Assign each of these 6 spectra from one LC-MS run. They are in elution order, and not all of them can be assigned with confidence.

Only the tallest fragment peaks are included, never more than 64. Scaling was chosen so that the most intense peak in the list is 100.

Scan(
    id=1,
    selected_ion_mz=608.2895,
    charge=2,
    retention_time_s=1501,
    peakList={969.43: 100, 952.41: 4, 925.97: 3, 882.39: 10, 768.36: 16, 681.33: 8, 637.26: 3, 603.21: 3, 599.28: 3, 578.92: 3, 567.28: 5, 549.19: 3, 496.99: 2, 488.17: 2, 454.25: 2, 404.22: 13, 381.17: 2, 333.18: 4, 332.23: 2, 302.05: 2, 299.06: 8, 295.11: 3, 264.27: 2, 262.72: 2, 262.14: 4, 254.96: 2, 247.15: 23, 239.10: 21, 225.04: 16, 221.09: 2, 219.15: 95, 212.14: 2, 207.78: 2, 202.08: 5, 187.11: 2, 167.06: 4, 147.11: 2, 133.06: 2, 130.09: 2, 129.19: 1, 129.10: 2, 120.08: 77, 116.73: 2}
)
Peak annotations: 147.11 -> y1, 262.14 -> y2, 333.18 -> y3, 404.22 -> y4, 567.28 -> y5, 681.33 -> y6, 768.36 -> y7, 882.39 -> y8, 969.43 -> y9, 247.15 -> b2, 129.10 -> y1-H2O, 130.09 -> y1-NH3, 952.41 -> y9-NH3, 219.15 -> a2, 599.28 -> precursor-H2O²⁺, 187.11 -> VS internal, 202.08 -> SN internal, 120.08 -> immonium F
Ranking:
#1 FVSNSNYAADK (0.99)
Molecular formula: C53H78N14O19
Matched intensity: 80%

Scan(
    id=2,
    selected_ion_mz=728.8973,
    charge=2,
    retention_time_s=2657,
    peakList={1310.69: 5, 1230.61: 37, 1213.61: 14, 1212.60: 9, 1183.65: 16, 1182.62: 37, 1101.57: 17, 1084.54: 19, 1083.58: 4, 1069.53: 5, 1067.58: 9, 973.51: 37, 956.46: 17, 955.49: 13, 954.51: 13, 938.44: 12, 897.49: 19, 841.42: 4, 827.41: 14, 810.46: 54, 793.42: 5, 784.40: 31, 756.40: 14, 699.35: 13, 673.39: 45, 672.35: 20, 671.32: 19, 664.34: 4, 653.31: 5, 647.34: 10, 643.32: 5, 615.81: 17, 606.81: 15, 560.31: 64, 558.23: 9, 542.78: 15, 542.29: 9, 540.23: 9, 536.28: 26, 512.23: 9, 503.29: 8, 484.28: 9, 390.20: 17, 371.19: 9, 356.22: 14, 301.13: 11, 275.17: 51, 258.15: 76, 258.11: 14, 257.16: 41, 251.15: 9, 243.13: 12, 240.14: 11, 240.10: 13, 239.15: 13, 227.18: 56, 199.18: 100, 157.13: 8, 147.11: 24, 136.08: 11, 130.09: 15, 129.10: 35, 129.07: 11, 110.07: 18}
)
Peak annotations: 147.11 -> y1, 275.17 -> y2, 390.20 -> y3, 503.29 -> y4, 560.31 -> y5, 673.39 -> y6, 810.46 -> y7, 973.51 -> y8, 1101.57 -> y9, 1230.61 -> y10, 615.81 -> y10²⁺, 672.35 -> y11²⁺, 227.18 -> b2, 356.22 -> b3, 484.28 -> b4, 647.34 -> b5, 784.40 -> b6, 897.49 -> b7, 954.51 -> b8, 1067.58 -> b9, 1182.62 -> b10, 1310.69 -> b11, 129.10 -> y1-H2O, 130.09 -> y1-NH3, 257.16 -> y2-H2O, 258.15 -> y2-NH3, 793.42 -> y7-NH3, 955.49 -> y8-H2O, 1084.54 -> y9-NH3, 542.78 -> y9-NH3²⁺, 1212.60 -> y10-H2O, 606.81 -> y10-H2O²⁺, 199.18 -> a2, 756.40 -> a6, 240.10 -> EQ-H2O internal, 243.13 -> LE internal, 251.15 -> HL internal, 258.11 -> EQ internal, 301.13 -> YH internal, 371.19 -> LEQ internal, 558.23 -> EQYH internal, 110.07 -> immonium H, 136.08 -> immonium Y
Ranking:
#1 LLEQYHLGLDQK (0.99)
Molecular formula: C66H105N17O20
Matched intensity: 82%

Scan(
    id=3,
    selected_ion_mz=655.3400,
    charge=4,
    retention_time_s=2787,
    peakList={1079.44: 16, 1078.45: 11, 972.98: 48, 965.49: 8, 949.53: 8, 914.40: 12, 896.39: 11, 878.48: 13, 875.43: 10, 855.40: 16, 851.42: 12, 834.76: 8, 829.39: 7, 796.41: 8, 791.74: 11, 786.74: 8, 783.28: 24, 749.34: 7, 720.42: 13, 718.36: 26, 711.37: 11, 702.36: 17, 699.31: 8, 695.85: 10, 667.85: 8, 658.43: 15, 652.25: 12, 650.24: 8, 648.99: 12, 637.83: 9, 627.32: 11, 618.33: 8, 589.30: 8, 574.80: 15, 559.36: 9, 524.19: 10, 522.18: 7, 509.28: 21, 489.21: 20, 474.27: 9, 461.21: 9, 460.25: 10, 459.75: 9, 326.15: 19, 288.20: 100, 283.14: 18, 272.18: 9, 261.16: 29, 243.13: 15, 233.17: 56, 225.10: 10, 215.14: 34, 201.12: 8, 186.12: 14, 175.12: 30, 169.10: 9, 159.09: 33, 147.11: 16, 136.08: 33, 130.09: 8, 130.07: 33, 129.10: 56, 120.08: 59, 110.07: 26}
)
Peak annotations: 175.12 -> y1, 288.20 -> y2, 474.27 -> y4, 589.30 -> y5, 855.40 -> y7, 627.32 -> y11²⁺, 695.85 -> y12²⁺, 972.98 -> y16²⁺, 648.99 -> y16³⁺, 786.74 -> y20³⁺, 261.16 -> b2, 965.49 -> y8-H2O, 233.17 -> a2, 186.12 -> GK internal, 110.07 -> immonium H, 120.08 -> immonium F, 136.08 -> immonium Y
Ranking:
#1 FLIN[Deamidated]GKPFYFHGVNKHEDADIR (0.50)
#2 FLINGKPFYFHGVNKHEDADIR at M+1 (0.40)

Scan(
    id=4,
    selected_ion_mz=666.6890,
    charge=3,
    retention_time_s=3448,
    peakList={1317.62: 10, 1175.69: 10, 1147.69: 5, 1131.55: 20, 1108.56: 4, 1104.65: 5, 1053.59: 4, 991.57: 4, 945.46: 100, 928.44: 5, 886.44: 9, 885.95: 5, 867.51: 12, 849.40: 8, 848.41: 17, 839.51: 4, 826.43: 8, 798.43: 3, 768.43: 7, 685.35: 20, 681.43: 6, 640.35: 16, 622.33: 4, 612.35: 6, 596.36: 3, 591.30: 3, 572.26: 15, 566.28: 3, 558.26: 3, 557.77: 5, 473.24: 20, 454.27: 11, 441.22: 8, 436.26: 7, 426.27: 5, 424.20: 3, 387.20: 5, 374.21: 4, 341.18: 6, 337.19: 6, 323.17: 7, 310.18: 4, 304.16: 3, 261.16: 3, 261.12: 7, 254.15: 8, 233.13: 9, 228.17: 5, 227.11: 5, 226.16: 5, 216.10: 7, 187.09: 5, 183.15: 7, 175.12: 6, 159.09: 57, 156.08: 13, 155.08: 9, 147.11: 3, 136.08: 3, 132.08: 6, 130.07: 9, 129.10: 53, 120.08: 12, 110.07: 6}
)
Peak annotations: 175.12 -> y1, 304.16 -> y2, 441.22 -> y3, 572.26 -> y4, 685.35 -> y5, 848.41 -> y6, 945.46 -> y7, 473.24 -> y7²⁺, 1131.55 -> y8, 566.28 -> y8²⁺, 1317.62 -> y9, 885.95 -> y14²⁺, 228.17 -> b2, 681.43 -> b7, 867.51 -> b8, 1053.59 -> b9, 424.20 -> y3-NH3, 928.44 -> y7-NH3, 557.77 -> y8-NH3²⁺, 839.51 -> a8, 155.08 -> PG internal, 233.13 -> PY-CO internal, 254.15 -> VPG internal, 261.12 -> PY internal, 341.18 -> PGVS internal, 374.21 -> PYL internal, 387.20 -> SLW internal, 454.27 -> PGVSL internal, 640.35 -> PGVSLW internal, 110.07 -> immonium H, 136.08 -> immonium Y, 159.09 -> immonium W, 886.44 -> y14²⁺+i
Ranking:
#1 KVPGVSLWWPYLMHER (0.99)
Molecular formula: C96H140N24O21S
Matched intensity: 65%

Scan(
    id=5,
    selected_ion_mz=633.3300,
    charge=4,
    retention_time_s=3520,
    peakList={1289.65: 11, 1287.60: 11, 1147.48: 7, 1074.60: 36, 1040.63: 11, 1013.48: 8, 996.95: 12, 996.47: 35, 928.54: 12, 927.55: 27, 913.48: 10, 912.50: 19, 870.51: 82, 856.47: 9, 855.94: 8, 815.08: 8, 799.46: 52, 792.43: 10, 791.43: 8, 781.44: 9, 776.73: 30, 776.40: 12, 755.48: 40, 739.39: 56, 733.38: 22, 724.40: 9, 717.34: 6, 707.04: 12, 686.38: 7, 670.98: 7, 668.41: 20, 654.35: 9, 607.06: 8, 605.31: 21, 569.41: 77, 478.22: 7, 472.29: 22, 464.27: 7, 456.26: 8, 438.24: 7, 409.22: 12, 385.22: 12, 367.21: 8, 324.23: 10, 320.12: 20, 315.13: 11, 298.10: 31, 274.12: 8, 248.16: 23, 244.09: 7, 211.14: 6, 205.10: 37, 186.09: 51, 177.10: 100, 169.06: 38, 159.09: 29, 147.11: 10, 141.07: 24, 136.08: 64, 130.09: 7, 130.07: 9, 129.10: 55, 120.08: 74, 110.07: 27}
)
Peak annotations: 147.11 -> y1, 248.16 -> y2, 385.22 -> y3, 456.26 -> y4, 668.41 -> y6, 799.46 -> y7, 927.55 -> y8, 464.27 -> y8²⁺, 1040.63 -> y9, 791.43 -> y14²⁺, 855.94 -> y15²⁺, 912.50 -> y16²⁺, 654.35 -> y17³⁺, 707.04 -> y19³⁺, 739.39 -> y20³⁺, 186.09 -> b2, 315.13 -> b3, 129.10 -> y1-H2O, 130.09 -> y1-NH3, 367.21 -> y3-H2O, 438.24 -> y4-H2O, 781.44 -> y7-H2O, 169.06 -> b2-NH3, 298.10 -> b3-NH3, 1147.48 -> b12-NH3, 409.22 -> ASHL internal, 110.07 -> immonium H, 136.08 -> immonium Y
Ranking:
#1 ANEPASHLESAGYYLKMVIAHTK (0.99)
Molecular formula: C113H176N30O34S
Matched intensity: 42%

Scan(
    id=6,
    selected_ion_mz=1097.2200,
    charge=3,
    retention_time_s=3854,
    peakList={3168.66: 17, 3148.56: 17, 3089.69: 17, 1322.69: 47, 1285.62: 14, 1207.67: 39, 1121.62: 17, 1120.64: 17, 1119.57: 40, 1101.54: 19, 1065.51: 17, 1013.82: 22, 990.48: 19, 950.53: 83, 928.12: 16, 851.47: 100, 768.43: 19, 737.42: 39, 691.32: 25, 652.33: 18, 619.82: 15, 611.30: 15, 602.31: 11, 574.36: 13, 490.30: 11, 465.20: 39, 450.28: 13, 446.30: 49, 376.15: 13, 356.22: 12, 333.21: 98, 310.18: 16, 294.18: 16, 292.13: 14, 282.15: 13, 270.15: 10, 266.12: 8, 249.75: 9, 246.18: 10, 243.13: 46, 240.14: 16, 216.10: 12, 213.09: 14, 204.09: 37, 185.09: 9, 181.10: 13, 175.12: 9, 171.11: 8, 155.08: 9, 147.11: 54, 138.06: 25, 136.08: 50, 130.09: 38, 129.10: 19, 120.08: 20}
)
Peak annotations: 147.11 -> y1, 246.18 -> y2, 333.21 -> y3, 446.30 -> y4, 574.36 -> y5, 737.42 -> y6, 851.47 -> y7, 950.53 -> y8, 1120.64 -> y10, 1207.67 -> y11, 1322.69 -> y12, 129.10 -> y1-H2O, 130.09 -> y1-NH3, 185.09 -> b2-H2O, 282.15 -> b3-H2O, 171.11 -> GL internal, 292.13 -> YQ internal, 136.08 -> immonium Y
Ranking:
#1 TTPTTYIDDITVTTSVEQDSGLVNYQISVK at M+1 (0.80)
#2 TTPTTYIDDITVTTSVEQ[Deamidated]DSGLVNYQISVK (0.10)

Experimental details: Sample origin: Homo sapiens. How were the ions fragmented? By HCD.